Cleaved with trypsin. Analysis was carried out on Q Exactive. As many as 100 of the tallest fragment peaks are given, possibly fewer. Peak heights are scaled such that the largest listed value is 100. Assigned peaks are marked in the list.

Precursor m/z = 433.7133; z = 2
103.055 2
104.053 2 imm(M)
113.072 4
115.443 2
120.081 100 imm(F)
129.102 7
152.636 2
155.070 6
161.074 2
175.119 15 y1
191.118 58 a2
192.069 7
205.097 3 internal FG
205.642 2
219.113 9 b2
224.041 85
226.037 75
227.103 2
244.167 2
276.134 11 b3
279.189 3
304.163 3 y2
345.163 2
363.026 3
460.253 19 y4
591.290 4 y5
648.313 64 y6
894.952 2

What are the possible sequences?
- AFGMGVER [confident]

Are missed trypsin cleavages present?
No site was missed.

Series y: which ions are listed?
y1, y2, y4, y5 and y6.